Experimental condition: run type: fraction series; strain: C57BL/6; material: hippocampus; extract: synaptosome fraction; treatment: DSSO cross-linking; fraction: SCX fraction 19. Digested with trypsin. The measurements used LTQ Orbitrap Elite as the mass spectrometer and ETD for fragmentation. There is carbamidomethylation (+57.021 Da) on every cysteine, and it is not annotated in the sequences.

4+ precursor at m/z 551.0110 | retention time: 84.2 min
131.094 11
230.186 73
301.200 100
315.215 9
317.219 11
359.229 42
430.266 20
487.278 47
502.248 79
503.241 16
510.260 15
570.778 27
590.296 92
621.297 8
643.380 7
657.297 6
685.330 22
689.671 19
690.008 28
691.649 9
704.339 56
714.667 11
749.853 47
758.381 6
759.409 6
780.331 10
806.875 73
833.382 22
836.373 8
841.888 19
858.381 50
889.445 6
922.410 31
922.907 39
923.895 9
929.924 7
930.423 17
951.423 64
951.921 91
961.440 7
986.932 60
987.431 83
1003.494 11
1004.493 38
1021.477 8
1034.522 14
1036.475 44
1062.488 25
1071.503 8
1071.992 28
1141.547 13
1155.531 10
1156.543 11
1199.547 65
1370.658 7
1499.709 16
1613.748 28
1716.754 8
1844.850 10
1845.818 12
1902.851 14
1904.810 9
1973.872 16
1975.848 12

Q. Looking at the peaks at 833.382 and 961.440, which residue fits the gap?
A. The gap is 128.058, which matches glutamine (Q), residue mass 128.059.

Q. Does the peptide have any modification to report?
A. No, nothing to report.

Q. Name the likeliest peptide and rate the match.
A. LVEACNEQTHNMDRWLGK - very high

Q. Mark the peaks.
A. z1+ at 131.094, c2+ at 230.186, z3+ at 301.200, y3+ at 317.219, c3+ at 359.229, c4+ at 430.266, z4+ at 487.278, z8++ at 502.248, z9++ at 570.778, c5+ at 590.296, z10++ at 621.297, z5+ at 643.380, c11++ at 657.297, z11++ at 685.330, c6+ at 704.339, z12++ at 749.853, z6+H+ at 759.409, c13++ at 780.331, z13++ at 806.875, c7+ at 833.382, c14++ at 858.381, z7+ at 889.445, z15++ at 922.410, z15++ 13C at 922.907, c15++ at 951.423, c15++ 13C at 951.921, c8+ at 961.440, z16++ at 986.932, z16++ 13C at 987.431, z8+ at 1003.494, z8+H+ at 1004.493, c17++ at 1036.475, c9+ at 1062.488, c10+ at 1199.547, z11+H+ at 1370.658, z12+H+ at 1499.709, z13+H+ at 1613.748

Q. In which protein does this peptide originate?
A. Myotubularin-related protein 9 (Mtmr9, Q9Z2D0), residues 281 to 298.

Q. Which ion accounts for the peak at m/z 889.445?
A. m/z 889.445 = z7+; the last 7 residues (MDRWLGK), charge 1+.

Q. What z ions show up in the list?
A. z1, z3, z4, z5, z7, z8, z9, z10, z11, z12, z13, z15 and z16.